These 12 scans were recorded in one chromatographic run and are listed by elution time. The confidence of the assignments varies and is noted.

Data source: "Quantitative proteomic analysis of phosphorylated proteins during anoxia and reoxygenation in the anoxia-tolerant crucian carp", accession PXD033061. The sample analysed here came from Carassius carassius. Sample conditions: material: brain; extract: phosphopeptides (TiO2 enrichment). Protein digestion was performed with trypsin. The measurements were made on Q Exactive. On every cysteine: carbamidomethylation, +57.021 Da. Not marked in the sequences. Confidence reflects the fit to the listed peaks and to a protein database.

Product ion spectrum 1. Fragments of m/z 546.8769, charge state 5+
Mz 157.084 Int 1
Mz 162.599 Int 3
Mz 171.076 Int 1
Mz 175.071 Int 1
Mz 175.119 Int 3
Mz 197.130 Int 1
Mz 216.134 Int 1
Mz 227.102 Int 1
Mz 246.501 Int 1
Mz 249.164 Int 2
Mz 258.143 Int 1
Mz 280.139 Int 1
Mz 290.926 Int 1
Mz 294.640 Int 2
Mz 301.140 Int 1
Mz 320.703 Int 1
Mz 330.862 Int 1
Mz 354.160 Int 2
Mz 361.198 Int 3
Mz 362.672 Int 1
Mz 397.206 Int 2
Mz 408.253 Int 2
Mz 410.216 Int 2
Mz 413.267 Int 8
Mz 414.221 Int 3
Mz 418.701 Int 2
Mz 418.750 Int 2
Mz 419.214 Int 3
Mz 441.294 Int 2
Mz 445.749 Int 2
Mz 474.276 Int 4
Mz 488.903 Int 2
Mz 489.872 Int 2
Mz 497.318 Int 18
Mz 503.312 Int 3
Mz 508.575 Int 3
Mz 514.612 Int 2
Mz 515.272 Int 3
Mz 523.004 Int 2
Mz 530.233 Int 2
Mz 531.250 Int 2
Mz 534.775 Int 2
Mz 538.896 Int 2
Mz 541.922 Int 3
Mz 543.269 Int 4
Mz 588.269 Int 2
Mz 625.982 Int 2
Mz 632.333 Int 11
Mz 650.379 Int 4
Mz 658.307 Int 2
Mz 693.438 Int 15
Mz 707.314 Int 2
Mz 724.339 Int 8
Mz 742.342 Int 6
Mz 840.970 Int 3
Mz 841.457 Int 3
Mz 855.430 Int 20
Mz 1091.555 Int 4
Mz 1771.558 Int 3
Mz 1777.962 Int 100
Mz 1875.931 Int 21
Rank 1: KSGHGSSTLPESFDS(ph)KPSKPVPKPR, probability 60% or KSGHGSSTLPES(ph)FDSKPSKPVPKPR, probability 25%
Annotated peaks for the first candidate: 175.119 -> y1, 497.318 -> y4, 249.164 -> y4^2+, 693.438 -> y6, 503.312 -> y9^2+, 1875.931 -> y16, 625.982 -> y16^3+, 216.134 -> b2, 410.216 -> b4, 742.342 -> b8, 855.430 -> b9, 1777.962 -> y16-H3PO4, 724.339 -> b8-H2O, 362.672 -> b8-H2O^2+, 419.214 -> b9-H2O^2+, 707.314 -> b14-NH3^2+, 543.269 -> p-H2O^5+, 175.071 -> SS internal, 197.130 -> PV internal, 227.102 -> PE internal

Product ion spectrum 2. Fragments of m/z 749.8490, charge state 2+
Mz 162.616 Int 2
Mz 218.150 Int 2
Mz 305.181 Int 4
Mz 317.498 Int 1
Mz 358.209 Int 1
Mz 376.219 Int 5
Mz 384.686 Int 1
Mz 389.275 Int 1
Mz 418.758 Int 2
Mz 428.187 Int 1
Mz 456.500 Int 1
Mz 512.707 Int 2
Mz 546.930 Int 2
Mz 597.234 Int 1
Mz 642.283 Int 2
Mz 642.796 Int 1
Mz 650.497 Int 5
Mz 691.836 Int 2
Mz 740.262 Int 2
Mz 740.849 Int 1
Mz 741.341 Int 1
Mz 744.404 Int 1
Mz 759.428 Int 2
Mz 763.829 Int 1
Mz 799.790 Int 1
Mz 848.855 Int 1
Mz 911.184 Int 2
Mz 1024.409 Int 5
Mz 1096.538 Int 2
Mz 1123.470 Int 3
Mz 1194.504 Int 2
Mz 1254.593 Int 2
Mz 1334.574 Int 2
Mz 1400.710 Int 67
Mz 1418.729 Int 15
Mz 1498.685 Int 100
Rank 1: SRS(ph)DVDVNAVASAK, probability 55% or S(ph)RSDVDVNAVASAK, probability 45%
Annotated peaks for the first candidate: 218.150 -> y2, 305.181 -> y3, 376.219 -> y4, 759.428 -> y8, 740.262 -> b6, 1024.409 -> b9, 512.707 -> b9^2+, 1123.470 -> b10, 1194.504 -> b11, 358.209 -> y4-H2O, 428.187 -> b4-H3PO4, 642.283 -> b6-H3PO4, 1096.538 -> b11-H3PO4, 1254.593 -> b13-H3PO4, 1334.574 -> b13-H2O, 740.849 -> p-H2O^2+, 741.341 -> p-NH3^2+, 1498.685 -> p

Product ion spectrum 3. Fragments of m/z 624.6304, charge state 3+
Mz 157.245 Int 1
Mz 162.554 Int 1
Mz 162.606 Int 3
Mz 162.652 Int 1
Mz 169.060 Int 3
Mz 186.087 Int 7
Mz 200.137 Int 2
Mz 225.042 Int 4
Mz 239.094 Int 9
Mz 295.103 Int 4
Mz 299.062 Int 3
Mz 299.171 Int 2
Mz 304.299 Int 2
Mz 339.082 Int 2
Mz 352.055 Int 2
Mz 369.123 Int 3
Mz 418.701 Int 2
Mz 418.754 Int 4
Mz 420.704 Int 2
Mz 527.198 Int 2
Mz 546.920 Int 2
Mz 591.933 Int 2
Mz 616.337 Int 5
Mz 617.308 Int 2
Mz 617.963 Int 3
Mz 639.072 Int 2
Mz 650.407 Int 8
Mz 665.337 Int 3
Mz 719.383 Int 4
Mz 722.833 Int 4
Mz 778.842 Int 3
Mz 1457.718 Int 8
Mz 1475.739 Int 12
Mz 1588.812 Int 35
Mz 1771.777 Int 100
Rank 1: GQLEDINS(ph)PEHIQRR, probability 90%
Molecular formula: C74H123N26O29P; Precursor mass error: +0.4 ppm; Cleavages seen: 4 of 14
Annotated peaks: 665.337 -> y10^2+, 722.833 -> y11^2+, 186.087 -> b2, 299.171 -> b3, 616.337 -> y10-H3PO4^2+, 1475.739 -> y12-H3PO4, 778.842 -> y12-NH3^2+, 1588.812 -> y13-H3PO4, 169.060 -> b2-NH3

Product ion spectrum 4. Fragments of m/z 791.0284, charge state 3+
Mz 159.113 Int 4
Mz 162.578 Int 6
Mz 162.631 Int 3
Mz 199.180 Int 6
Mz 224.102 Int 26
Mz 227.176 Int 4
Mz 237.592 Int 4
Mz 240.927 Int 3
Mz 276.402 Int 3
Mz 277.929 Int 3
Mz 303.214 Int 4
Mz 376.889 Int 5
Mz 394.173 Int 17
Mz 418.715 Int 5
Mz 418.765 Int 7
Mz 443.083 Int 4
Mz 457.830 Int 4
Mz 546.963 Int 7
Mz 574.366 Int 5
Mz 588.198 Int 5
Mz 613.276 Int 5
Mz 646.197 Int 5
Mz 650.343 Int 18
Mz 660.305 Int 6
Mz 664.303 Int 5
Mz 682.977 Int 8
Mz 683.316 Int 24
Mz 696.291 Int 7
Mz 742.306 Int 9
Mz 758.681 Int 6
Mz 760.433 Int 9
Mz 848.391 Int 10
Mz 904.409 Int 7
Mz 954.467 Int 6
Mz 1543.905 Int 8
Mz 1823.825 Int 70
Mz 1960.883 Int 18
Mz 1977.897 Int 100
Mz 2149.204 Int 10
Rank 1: LLS(ph)PGQNSSTSEDNTGEGTIKR, probability 90%
Molecular formula: C92H156N29O42P; Precursor mass error: -2.8 ppm; Cleavages seen: 7 of 21
Annotated peaks: 303.214 -> y2, 574.366 -> y5, 760.433 -> y7, 848.391 -> y16^2+, 1823.825 -> y17, 1977.897 -> y19, 227.176 -> b2, 394.173 -> b3, 1960.883 -> y19-NH3, 199.180 -> a2

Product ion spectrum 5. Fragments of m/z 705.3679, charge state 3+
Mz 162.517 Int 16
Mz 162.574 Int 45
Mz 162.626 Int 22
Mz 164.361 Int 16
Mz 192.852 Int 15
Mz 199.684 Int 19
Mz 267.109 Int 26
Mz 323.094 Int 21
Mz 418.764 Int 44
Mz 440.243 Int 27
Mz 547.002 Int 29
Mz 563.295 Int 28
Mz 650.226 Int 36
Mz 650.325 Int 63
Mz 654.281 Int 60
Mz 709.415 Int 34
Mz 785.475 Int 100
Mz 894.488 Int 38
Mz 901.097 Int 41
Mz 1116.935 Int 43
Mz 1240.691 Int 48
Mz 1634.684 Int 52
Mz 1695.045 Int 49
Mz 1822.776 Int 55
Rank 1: HEKS(ph)PSKLNEVISPEVLK, probability 45% or HEKSPS(ph)KLNEVISPEVLK, probability 10%
Annotated peaks for the first candidate: 785.475 -> y7, 1240.691 -> y11, 267.109 -> b2

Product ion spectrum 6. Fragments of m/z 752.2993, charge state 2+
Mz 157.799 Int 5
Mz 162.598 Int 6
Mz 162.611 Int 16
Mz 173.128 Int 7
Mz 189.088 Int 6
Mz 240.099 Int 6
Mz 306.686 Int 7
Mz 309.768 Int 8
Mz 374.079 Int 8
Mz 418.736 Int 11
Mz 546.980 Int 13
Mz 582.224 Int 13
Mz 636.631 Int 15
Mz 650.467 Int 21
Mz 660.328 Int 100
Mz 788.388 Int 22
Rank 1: STSSS(ph)DAQPAWMR, probability 40% or STSS(ph)SDAQPAWMR, probability 30% or STS(ph)SSDAQPAWMR, probability 20%
Annotated peaks for the first candidate: 660.328 -> y5, 788.388 -> y6, 189.088 -> b2

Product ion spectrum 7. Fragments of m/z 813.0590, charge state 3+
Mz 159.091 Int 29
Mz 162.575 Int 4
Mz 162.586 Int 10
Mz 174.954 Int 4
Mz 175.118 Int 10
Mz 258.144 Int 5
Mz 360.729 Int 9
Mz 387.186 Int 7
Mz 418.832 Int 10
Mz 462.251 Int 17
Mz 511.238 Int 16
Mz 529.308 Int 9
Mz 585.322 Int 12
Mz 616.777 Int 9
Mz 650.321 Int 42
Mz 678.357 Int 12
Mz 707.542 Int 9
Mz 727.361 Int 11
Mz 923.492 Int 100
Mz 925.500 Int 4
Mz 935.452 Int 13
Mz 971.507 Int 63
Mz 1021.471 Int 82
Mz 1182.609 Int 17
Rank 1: KEDVIGTVEWSTAPVES(ph)PEKR, probability 90%
Molecular formula: C103H166N27O39P; Precursor mass error: -0.9 ppm; Cleavages seen: 6 of 20
Annotated peaks: 175.118 -> y1, 529.308 -> y4, 1021.471 -> y8, 511.238 -> y8^2+, 258.144 -> b2, 585.322 -> b5, 971.507 -> b9, 923.492 -> y8-H3PO4, 462.251 -> y8-H3PO4^2+, 1182.609 -> y11-H3PO4, 387.186 -> GTVE internal, 159.091 -> imm(W)

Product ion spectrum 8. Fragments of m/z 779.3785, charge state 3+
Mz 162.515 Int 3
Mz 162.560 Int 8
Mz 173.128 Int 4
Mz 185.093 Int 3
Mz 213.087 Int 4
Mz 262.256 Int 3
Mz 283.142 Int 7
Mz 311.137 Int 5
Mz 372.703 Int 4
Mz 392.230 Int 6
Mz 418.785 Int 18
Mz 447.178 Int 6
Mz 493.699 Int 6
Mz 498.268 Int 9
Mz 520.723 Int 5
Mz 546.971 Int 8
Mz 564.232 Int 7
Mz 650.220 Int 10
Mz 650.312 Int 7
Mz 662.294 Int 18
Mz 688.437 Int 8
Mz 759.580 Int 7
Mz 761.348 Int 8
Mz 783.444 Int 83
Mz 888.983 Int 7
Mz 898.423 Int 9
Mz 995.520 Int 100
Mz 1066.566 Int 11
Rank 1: KRSS(ph)GELSDSLTPDPNNLLGR, probability 20% or KRS(ph)SGELSDSLTPDPNNLLGR, probability 15% or KRSSGELS(ph)DSLTPDPNNLLGR, probability 15% or KRSSGELSDSLT(ph)PDPNNLLGR, probability 5%
Annotated peaks for the first candidate: 783.444 -> y7, 392.230 -> y7^2+, 995.520 -> y9, 498.268 -> y9^2+, 520.723 -> b9^2+, 564.232 -> b10^2+, 662.294 -> b12-H2O^2+, 185.093 -> PD-CO internal, 213.087 -> PD internal

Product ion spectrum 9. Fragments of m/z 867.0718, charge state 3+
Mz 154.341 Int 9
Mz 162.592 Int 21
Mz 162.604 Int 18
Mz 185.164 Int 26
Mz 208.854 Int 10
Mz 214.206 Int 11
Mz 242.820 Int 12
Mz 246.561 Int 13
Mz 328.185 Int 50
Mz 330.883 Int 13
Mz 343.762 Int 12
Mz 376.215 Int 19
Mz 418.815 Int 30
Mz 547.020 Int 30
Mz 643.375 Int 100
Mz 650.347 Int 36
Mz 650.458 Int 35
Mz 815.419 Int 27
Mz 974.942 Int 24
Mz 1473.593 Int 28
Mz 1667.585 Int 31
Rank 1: LVDIICEKMSES(ph)LDAGDPAVTGAK, probability 35% or LVDIICEKMS(ph)ESLDAGDPAVTGAK, probability 20%
Annotated peaks for the first candidate: 376.215 -> y4, 643.375 -> y7, 815.419 -> y9, 328.185 -> b3, 185.164 -> a2

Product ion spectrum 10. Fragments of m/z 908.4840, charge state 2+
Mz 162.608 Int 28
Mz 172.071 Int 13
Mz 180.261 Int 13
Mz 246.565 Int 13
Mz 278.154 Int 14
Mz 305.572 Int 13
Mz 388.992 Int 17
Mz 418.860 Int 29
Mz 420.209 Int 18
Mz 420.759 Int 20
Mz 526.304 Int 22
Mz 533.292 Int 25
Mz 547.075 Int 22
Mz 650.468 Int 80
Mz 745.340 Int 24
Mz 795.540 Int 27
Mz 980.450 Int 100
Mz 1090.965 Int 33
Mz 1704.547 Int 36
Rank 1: GNLQLLQSCLGVLKGDT, probability 90%
Molecular formula: C77H134N22O26S; Precursor mass error: -1.4 ppm; Cleavages seen: 4 of 16
Annotated peaks: 420.209 -> y4, 533.292 -> y5, 172.071 -> b2, 526.304 -> b5

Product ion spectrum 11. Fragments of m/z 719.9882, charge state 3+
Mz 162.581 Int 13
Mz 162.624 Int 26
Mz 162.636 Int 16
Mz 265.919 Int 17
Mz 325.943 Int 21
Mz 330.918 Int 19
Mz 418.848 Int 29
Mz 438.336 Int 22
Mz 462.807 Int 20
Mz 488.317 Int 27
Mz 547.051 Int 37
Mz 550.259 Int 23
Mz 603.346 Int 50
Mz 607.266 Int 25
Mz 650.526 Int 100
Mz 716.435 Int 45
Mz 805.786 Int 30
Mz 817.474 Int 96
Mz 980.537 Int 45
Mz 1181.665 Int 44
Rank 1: RTS(ph)S(ph)IADEGTYTLDSIIR, probability 45% or RT(ph)SS(ph)IADEGTYTLDSIIR, probability 20% or RT(ph)S(ph)SIADEGTYTLDSIIR, probability 20%
Annotated peaks for the first candidate: 488.317 -> y4, 603.346 -> y5, 716.435 -> y6, 817.474 -> y7, 980.537 -> y8

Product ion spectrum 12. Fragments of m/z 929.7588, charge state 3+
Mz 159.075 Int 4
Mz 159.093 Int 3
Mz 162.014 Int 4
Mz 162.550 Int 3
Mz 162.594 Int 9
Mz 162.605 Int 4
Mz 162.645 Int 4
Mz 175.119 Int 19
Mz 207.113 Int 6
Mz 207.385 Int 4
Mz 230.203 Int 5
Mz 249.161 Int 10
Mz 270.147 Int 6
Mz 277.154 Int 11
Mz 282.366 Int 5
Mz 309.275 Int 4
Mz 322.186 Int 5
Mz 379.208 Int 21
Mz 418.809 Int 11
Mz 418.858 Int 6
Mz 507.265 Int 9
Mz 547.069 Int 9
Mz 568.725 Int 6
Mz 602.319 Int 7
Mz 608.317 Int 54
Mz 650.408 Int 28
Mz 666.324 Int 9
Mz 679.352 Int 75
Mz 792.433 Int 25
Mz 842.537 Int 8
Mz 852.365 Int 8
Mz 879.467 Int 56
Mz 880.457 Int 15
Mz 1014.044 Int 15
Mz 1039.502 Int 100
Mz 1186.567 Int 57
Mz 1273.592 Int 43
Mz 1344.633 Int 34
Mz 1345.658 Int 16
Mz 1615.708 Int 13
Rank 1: IYIDS(ph)PTNTSISAASFCSLATQGFR, probability 75% or IYIDSPTNTS(ph)ISAASFCSLATQGFR, probability 10% or IYIDSPTNTSIS(ph)AASFCSLATQGFR, probability 5%
Annotated peaks for the first candidate: 175.119 -> y1, 322.186 -> y2, 379.208 -> y3, 507.265 -> y4, 608.317 -> y5, 679.352 -> y6, 792.433 -> y7, 879.467 -> y8, 1039.502 -> y9, 1186.567 -> y10, 1273.592 -> y11, 1344.633 -> y12, 277.154 -> b2, 1345.658 -> b13-H3PO4, 249.161 -> a2, 159.075 -> SA internal